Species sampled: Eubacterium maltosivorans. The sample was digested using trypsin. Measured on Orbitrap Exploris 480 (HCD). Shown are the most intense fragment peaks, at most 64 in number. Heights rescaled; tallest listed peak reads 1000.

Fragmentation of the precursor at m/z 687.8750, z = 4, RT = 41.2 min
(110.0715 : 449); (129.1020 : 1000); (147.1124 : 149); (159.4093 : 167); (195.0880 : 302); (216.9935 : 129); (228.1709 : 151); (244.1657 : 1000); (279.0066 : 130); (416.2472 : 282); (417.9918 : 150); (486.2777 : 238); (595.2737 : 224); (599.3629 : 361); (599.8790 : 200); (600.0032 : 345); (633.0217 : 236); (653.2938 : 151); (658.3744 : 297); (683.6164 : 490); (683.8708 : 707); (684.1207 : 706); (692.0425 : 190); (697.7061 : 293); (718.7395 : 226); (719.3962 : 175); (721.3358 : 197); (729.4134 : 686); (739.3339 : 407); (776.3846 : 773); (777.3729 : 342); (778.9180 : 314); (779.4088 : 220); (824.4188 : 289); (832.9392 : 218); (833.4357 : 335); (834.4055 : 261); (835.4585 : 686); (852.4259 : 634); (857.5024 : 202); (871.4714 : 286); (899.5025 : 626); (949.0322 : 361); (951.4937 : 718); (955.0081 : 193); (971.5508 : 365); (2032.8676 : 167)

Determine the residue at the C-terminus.
The residue is lysine (K).

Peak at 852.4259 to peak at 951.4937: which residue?
A residue mass of 99.0684, that of valine (V), matches the observed gap of 99.0678.

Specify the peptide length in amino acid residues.
It has 26 residues.

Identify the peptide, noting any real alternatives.
HGATVEGSIVKIDEDLLNKALETAPK (confidence 99%)

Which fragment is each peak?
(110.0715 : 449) Imm-H; (129.1020 : 1000) y(1)-H2O; (147.1124 : 149) y(1); (159.4093 : 167) unknown; (195.0880 : 302) b(2); (216.9935 : 129) unknown; (228.1709 : 151) int(VK); (244.1657 : 1000) y(2); (279.0066 : 130) unknown; (416.2472 : 282) y(4); (417.9918 : 150) unknown; (486.2777 : 238) y(9)++; (595.2737 : 224) b(6); (599.3629 : 361) y(11)++; (599.8790 : 200) unknown; (600.0032 : 345) y(16)+++; (633.0217 : 236) y(17)+++; (653.2938 : 151) unknown; (658.3744 : 297) y(6); (683.6164 : 490) precursor-NH3++++; (683.8708 : 707) precursor-NH3++++ isotope; (684.1207 : 706) precursor-NH3++++ 2nd isotope; (692.0425 : 190) unknown; (697.7061 : 293) b(20)+++; (718.7395 : 226) y(20)+++; (719.3962 : 175) unknown; (721.3358 : 197) b(8)-H2O; (729.4134 : 686) y(7); (739.3339 : 407) b(8); (776.3846 : 773) b(15)++; (777.3729 : 342) unknown; (778.9180 : 314) y(14)++; (779.4088 : 220) unknown; (824.4188 : 289) b(16)-NH3++; (832.9392 : 218) b(16)++; (833.4357 : 335) b(16)++ isotope; (834.4055 : 261) b(9)-H2O; (835.4585 : 686) y(15)++; (852.4259 : 634) b(9); (857.5024 : 202) y(8); (871.4714 : 286) unknown; (899.5025 : 626) y(16)++; (949.0322 : 361) y(17)++; (951.4937 : 718) b(10); (955.0081 : 193) unknown; (971.5508 : 365) y(9); (2032.8676 : 167) unknown

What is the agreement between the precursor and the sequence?
The theoretical value, m/z 687.8749, yields a relative error of +0.1 ppm.